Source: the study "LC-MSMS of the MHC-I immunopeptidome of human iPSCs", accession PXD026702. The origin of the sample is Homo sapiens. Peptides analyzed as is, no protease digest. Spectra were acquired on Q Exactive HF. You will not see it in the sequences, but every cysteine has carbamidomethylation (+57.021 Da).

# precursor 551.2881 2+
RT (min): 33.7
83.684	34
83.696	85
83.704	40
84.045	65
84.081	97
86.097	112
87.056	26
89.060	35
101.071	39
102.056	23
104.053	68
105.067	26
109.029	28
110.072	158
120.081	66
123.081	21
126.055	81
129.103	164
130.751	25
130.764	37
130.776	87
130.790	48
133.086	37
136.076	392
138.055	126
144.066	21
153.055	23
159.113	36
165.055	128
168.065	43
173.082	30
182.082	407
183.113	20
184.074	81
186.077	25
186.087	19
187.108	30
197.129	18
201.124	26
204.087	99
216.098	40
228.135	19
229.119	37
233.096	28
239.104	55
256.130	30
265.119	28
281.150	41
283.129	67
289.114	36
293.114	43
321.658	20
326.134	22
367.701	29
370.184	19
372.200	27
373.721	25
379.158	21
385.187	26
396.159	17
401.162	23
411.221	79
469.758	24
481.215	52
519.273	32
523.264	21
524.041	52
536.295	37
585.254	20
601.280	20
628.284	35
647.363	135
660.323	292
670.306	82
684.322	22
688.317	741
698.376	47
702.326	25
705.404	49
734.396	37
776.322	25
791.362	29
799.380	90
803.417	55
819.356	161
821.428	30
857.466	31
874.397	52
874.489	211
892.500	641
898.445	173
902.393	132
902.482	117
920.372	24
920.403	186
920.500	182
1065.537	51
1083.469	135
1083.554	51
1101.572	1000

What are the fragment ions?
182.082 -> y1 +Y; 281.150 -> y2 +V; 216.098 -> b2 +SQ; 372.200 -> b3 +R; 519.273 -> b4 +F; 647.363 -> b5 +K; 734.396 -> b6 +S; 367.701 -> b6^2; 821.428 -> b7 +S; 411.221 -> b7^2; 920.500 -> b8 +V; 803.417 -> b7-H2O; 902.482 -> b8-H2O; 892.500 -> a8; 1101.572 -> precursor; 84.045 -> Q-NH3 immonium; 84.081 -> K-NH3 immonium; 101.071 -> Q immonium; 120.081 -> F immonium; 136.076 -> Y immonium

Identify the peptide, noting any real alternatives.
SQRFKSSVY
Assignment confidence: confident
Could also be: none

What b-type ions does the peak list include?
b2, b3, b4, b5, b6, b7 and b8.

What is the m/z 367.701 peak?
You are looking at b6^2 at m/z 367.701, which corresponds to the first 6 residues (SQRFKS), charge 2+.